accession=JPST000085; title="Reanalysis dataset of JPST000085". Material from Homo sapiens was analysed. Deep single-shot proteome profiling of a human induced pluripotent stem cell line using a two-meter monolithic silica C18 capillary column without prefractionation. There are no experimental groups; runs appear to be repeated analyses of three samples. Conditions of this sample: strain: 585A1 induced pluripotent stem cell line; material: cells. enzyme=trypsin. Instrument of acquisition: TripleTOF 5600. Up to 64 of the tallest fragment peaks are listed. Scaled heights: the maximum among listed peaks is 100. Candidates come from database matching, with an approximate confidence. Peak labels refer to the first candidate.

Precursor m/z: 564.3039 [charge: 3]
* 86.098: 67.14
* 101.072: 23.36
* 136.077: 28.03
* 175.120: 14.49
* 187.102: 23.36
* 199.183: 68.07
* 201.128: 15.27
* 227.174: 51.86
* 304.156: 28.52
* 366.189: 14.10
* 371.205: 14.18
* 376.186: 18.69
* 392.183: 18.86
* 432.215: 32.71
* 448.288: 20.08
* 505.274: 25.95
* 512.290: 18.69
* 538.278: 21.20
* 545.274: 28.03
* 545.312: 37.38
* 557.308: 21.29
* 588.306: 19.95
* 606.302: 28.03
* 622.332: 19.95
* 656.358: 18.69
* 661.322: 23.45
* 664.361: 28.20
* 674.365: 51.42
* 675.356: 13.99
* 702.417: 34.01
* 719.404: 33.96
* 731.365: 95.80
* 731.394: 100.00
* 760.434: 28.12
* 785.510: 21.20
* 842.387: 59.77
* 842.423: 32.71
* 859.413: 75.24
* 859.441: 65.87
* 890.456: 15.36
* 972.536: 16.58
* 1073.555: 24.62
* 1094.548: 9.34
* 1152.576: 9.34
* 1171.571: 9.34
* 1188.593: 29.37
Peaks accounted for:
- 86.098: Imm-L/I
- 101.072: Imm-Q
- 136.077: Imm-Y
- 175.120: y1
- 199.183: a2
- 227.174: b2
- 304.156: y2
- 366.189: y6^2
- 392.183: int LYD
- 432.215: y3
- 545.312: y4
- 719.404: b6
- 731.365: y6
- 842.387: y7-NH3
- 859.441: y7
- 1073.555: y9
- 1171.571: y10-NH3
- 1188.593: y10
Putative peptide: LLLYDTLQGELQER, 0.99
PTMs: none; Molecular formula: C75H123N19O25; Theoretical neutral mass: 1689.8938 Da; Intensity explained: 48%; Bonds covered: 10 of 13; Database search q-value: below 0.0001; Species: Homo sapiens; Precursor neutral mass: 1689.890 Da